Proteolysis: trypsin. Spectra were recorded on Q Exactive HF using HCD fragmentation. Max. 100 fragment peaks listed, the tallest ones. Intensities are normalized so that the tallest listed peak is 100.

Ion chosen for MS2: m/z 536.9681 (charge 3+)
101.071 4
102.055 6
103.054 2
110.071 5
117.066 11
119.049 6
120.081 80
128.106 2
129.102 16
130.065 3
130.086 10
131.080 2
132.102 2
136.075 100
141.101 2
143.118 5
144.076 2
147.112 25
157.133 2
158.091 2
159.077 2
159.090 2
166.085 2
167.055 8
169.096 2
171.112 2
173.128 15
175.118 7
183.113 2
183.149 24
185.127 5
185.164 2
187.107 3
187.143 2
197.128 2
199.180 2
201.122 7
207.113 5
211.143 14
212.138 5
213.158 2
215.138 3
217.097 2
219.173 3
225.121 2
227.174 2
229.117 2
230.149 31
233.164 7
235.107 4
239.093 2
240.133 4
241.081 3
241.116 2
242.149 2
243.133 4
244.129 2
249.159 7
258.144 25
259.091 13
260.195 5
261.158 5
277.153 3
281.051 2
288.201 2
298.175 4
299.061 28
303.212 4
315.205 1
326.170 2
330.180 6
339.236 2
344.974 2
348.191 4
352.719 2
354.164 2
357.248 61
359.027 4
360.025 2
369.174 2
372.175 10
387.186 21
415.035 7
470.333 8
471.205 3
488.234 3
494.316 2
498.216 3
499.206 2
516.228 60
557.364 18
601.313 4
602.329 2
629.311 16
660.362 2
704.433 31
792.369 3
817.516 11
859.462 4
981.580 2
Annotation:
147.112	y1
260.195	y2
357.248	y3
470.333	y4
557.364	y5
704.433	y6
352.719	y6++
817.516	y7
258.144	b2
387.186	b3
516.228	b4
629.311	b5
792.369	b6
129.102	y1-H2O
130.086	y1-NH3
339.236	y3-H2O
240.133	b2-H2O
369.174	b3-H2O
498.216	b4-H2O
117.066	a1
230.149	a2
488.234	a4
601.313	a5
173.128	SL-CO internal
183.113	SL-H2O internal
183.149	LP-CO internal
201.122	SL internal
207.113	FS-CO internal
211.143	LP internal
215.138	LE-CO internal
217.097	FS-H2O internal
225.121	LE-H2O internal
233.164	LF-CO internal
235.107	FS internal
241.081	EE-H2O internal
243.133	LE internal
249.159	IY-CO internal
259.091	EE internal
261.158	LF internal
277.153	IY internal
298.175	SLP internal
330.180	LFS-H2O internal
348.191	LFS internal
354.164	LEE-H2O internal
372.175	LEE internal
102.055	E immonium
120.081	F immonium
136.075	Y immonium
Best hit: (+57.02)-SLEEIYLFSLPIK
Reliability: likely, 70%
Observed mass: 1607.882 Da